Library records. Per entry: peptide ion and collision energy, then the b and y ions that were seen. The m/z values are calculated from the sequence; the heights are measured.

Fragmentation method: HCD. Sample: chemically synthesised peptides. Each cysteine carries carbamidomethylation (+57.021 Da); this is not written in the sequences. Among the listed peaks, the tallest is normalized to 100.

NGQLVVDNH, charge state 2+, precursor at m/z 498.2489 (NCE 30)
156.077 44 y1
172.072 24 b2
270.120 32 y2
300.130 87 b3
385.147 36 y3
412.717 7 y7++
413.214 27 b4
484.215 100 y4
583.283 96 y5
696.367 63 y6
824.426 11 y7
881.448 5 y8

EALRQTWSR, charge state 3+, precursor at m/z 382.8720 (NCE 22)
175.119 7 y1
201.087 3 b2
224.619 5 y3++
262.151 72 y2
275.143 5 y4++
417.222 47 y6++
448.230 100 y3
473.764 47 y7++
509.283 16 y8++
549.278 20 y4
598.331 1 b5
677.337 8 y5

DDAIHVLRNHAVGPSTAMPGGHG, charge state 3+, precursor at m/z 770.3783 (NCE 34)
213.098 38 y2
231.061 16 b2
270.120 10 y3
302.098 33 b3
327.141 6 y4
415.182 3 b4
424.194 100 y5
456.206 2 y10++
460.751 2 b8++
517.773 5 b9++
552.241 14 b5
555.234 12 y6
586.302 31 b10++
621.821 33 b11++
626.271 4 y7
651.310 9 b6
671.355 18 b12++
699.865 8 b13++
727.319 3 y8
748.392 2 b14++
764.394 4 b7
814.351 3 y9
829.913 4 y17++
842.432 5 b16++
877.950 8 b17++
879.447 5 y18++
911.404 5 y10
920.495 3 b8
943.471 5 b18++
947.976 3 y19++
968.425 10 y11
1034.538 6 b9
1067.494 3 y12
1171.597 3 b10
1242.634 2 b11
1341.702 2 b12
1398.724 1 b13

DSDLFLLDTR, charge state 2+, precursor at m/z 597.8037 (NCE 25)
175.119 2 y1
203.066 11 b2
276.167 30 y2
318.093 75 b3
382.719 2 y6++
391.194 26 y3
431.177 33 b4
439.261 1 y7++
504.278 46 y4
578.246 20 b5
617.362 81 y5
691.330 11 b6
764.430 100 y6
804.414 2 b7
877.514 15 y7
992.541 12 y8